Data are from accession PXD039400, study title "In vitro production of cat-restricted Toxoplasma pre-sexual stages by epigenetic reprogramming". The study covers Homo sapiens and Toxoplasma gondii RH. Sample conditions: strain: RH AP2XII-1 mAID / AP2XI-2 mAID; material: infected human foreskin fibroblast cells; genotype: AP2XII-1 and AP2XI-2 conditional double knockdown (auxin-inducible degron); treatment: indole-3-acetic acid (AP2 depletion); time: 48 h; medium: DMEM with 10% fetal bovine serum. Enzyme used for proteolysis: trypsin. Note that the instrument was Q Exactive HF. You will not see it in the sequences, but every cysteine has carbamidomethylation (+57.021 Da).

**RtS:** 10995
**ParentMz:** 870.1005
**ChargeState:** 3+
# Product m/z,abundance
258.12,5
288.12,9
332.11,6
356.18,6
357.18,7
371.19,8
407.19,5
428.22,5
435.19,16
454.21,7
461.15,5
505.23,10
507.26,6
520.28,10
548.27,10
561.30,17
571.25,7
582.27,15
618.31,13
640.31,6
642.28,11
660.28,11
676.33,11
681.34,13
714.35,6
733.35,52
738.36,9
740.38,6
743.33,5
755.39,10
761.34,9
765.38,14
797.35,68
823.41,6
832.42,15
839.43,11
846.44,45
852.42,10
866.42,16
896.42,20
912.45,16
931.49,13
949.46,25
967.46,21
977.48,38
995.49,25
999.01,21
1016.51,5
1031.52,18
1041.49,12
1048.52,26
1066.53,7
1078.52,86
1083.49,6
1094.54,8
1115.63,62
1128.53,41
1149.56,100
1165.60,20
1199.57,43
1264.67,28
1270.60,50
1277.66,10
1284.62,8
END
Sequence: TGEFIPPCVQVGQTVVVPEYGGM[+15.9949]K
Estimated confidence: 90%
Calculated mass: 2607.2713 Da | Precursor error: +3.2 ppm | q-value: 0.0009 | Taxon: Toxoplasma gondii
Matched peaks: 571.25 is y5 | 797.35 is y7 | 896.42 is y8 | 995.49 is y9 | 1094.54 is y10 | 740.38 is y14^2+ | 288.12 is b3 | 435.19 is b4 | 548.27 is b5 | 507.26 is y5-CH4SO | 733.35 is y7-CH4SO | 832.42 is y8-CH4SO | 931.49 is y9-CH4SO | 977.48 is y9-H2O | 407.19 is a4 | 520.28 is a5
Likely interfering peptide: IAADVAASEFFLQDDK (2+), giving 371.19 is b4 | 505.23 is y4 | 618.31 is y5 | 765.38 is y6 | 912.45 is y7 | 1041.49 is y8 | 1128.53 is y9 | 1270.60 is y11